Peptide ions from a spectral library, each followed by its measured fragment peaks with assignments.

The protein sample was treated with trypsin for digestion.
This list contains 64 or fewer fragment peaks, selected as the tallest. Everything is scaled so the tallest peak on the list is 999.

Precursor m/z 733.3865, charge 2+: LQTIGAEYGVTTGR
m=103.123 i=51
m=120.081 i=23
m=131.118 i=177
m=136.072 i=48
m=143.100 i=21
m=147.106 i=50
m=156.137 i=46
m=159.085 i=12
m=169.126 i=23
m=171.120 i=53
m=174.159 i=243
m=187.141 i=91
m=197.129 i=29
m=201.106 i=21
m=204.124 i=14
m=208.096 i=29
m=215.132 i=35
m=219.135 i=26
m=225.121 i=108 [b2-NH3]
m=230.114 i=53 [internal QT]
m=232.140 i=21 [y2]
m=240.112 i=16
m=242.154 i=363
m=244.134 i=26
m=253.148 i=17
m=256.176 i=18
m=257.195 i=544
m=272.154 i=20
m=280.165 i=16
m=299.169 i=36
m=308.162 i=23
m=325.187 i=176 [b3-H2O]
m=327.216 i=28
m=333.188 i=26 [y3]
m=343.198 i=167 [b3]
m=383.193 i=25
m=393.250 i=23
m=410.275 i=33
m=434.236 i=76 [y4]
m=438.267 i=41 [b4-H2O]
m=454.235 i=26
m=471.275 i=21
m=533.313 i=21
m=590.328 i=138 [y6]
m=617.294 i=17
m=662.336 i=14
m=675.339 i=17
m=741.356 i=27
m=753.390 i=250 [y7]
m=864.424 i=26 [y8-H2O]
m=882.431 i=222 [y8]
m=946.433 i=17
m=953.469 i=170 [y9]
m=966.462 i=23
m=992.487 i=36 [y10-H2O]
m=1010.490 i=999 [y10]
m=1123.575 i=341 [y11]
m=1180.599 i=33
m=1206.602 i=37 [y12-H2O]
m=1224.622 i=709 [y12]
m=1316.654 i=37
m=1334.669 i=41 [y13-H2O]
m=1335.634 i=34
m=1955.948 i=32
Posterior probability: 99%